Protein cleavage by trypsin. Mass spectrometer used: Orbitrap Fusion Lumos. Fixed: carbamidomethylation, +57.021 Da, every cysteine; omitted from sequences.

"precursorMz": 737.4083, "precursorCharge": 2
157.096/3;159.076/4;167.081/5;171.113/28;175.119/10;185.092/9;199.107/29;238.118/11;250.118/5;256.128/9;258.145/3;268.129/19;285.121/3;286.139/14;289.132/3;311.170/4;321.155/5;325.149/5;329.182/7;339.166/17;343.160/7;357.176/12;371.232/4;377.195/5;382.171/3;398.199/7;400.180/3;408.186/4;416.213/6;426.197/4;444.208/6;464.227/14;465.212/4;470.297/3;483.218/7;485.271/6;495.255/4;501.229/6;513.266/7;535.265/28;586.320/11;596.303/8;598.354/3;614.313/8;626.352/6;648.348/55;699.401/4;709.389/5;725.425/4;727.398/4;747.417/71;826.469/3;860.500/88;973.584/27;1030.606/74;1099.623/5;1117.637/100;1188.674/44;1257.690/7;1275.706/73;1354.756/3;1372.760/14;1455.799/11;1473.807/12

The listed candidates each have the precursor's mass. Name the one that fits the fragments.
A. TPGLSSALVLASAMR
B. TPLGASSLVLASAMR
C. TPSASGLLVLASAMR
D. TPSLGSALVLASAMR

Option C: TPSASGLLVLASAMR. Counting the matched b and y ions gives 14 for A, 13 for B, 21 for C and 15 for D.

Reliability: 99%
Fragment assignments:
1117.637: y11
860.500: y8
1030.606: y10
1275.706: y13
747.417: y7
648.348: y6
1188.674: y12
199.107: b2
535.265: y5
171.113: a2
973.584: y9
268.129: b3-H2O
339.166: b4-H2O
286.139: b3
1372.760: y14
464.227: y4
357.176: b4
1473.807: precursor
238.118: internal PSA-H2O
586.320: a7
175.119: y1
185.092: internal PS
256.128: internal PSA
614.313: b7
596.303: b7-H2O
513.266: internal PSASGL
343.160: internal PSAS
329.182: a4
483.218: b6-H2O
1257.690: y13-H2O
444.208: b5
416.213: a5
501.229: b6
1099.623: y11-H2O
377.195: y3
167.081: internal PS-H2O
709.389: b8-H2O
426.197: b5-H2O
159.076: internal SA
727.398: b8
699.401: a8
826.469: b9
1354.756: y14-H2O
157.096: internal PS-CO
289.132: y2-NH3
258.145: a3
400.180: internal PSASG